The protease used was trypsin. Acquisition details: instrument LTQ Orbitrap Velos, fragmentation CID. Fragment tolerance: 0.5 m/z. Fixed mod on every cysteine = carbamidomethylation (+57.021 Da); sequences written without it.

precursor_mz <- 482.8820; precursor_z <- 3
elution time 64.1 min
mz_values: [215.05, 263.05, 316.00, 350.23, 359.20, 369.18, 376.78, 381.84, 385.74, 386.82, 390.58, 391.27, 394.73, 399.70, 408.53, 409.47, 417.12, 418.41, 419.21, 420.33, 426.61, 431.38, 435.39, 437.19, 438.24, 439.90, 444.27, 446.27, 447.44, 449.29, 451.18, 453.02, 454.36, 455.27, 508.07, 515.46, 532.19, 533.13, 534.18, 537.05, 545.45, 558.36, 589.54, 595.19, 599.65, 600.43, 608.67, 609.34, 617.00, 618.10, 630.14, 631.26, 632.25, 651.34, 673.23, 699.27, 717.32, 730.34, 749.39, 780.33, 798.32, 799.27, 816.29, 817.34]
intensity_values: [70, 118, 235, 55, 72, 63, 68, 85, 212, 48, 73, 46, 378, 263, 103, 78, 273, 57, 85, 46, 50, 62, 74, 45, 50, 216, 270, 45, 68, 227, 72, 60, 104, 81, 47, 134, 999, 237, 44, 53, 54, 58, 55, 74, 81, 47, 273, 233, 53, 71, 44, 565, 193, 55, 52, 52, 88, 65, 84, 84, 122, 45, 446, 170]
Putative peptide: TEDHFSVVDFNH, probability 99%
Mods: none
Formula: C64H87N17O22
Calculated mass: 1445.6212 Da
Error: +2.1 ppm
Matched intensity: 48%
Backbone bonds with an ion: 7 of 11
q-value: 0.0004
Observed mass: 1445.624 Da
Cleavage: one end was not made by the enzyme
Order not shown by the fragments: D3-F5, F10-H12
Peak labels: 417.12 -> y3 | 532.19 -> y4 | 631.26 -> y5 | 730.34 -> y6 | 608.67 -> y10++ | 673.23 -> y11++ | 630.14 -> b5 | 717.32 -> b6 | 359.20 -> b6++ | 816.29 -> b7 | 699.27 -> b6-H2O | 798.32 -> b7-H2O | 399.70 -> b7-H2O++ | 449.29 -> b8-H2O++ or y11+++ | 533.13 -> y4 iso1 | 632.25 -> y5 iso1 | 799.27 -> b7-H2O iso1